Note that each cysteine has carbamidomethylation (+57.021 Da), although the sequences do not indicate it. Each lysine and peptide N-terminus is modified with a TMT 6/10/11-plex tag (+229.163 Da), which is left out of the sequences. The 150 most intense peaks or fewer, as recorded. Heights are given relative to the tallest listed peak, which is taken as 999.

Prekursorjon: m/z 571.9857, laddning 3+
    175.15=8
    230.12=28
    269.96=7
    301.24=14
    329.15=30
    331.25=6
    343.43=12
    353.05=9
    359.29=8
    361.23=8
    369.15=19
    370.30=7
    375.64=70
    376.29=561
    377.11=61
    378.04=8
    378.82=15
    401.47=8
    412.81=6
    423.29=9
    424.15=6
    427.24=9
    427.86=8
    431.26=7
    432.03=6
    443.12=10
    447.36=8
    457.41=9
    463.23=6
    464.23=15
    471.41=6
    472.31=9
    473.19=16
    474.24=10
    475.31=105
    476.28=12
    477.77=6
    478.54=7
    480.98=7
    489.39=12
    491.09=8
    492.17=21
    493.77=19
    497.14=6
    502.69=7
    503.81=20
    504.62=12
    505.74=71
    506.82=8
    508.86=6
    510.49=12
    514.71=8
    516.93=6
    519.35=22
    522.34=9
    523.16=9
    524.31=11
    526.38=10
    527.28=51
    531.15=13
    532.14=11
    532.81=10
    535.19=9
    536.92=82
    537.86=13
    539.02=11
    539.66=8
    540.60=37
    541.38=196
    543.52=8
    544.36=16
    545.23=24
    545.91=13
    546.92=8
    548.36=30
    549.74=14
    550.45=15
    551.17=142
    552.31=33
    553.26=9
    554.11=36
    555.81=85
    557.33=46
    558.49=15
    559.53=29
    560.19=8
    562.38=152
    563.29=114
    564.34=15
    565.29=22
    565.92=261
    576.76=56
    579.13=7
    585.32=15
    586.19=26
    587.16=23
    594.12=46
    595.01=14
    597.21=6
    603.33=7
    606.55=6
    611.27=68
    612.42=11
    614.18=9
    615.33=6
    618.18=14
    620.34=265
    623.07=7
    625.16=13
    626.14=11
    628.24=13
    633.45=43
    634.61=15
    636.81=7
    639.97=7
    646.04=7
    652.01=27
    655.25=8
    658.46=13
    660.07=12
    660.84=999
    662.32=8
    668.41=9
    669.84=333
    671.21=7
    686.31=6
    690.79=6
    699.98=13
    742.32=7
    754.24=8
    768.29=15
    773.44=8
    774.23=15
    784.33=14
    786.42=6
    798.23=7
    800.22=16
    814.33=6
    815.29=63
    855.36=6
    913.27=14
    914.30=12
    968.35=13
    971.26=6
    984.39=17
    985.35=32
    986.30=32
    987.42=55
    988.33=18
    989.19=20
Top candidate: SDVSSSAFAASVK
Probability correct: 0.99
Modified residues: only the fixed ones | Theoretical neutral mass: 1712.9351 Da | Explained intensity: 57% | Bonds covered: 4 of 12 | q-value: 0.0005 | From protein: Huntingtin (Htt, P42859) | Protein positions: 438-450 | Precursor neutral mass: 1712.935 Da | Residues the ladder does not order: S1-A9
Identified fragments: y1 (376.29); y1 M+1 (377.11); y2 (475.31); y2 M+1 (476.28); b9++ (541.38); y3 (562.38); precursor-H2O+++ (565.92); b10++ (576.76); b11-H2O++ (611.27); b11++ (620.34); y4 (633.45); y4 M+1 (634.61); b12-H2O++ (660.84); b12++ (669.84)

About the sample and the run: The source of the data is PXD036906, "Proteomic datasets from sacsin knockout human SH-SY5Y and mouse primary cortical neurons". Source organism: Mus musculus. The peptides result from digestion with trypsin. Fragmentation mode: CID. Fragments were measured at unit resolution, so match them within 0.5 m/z.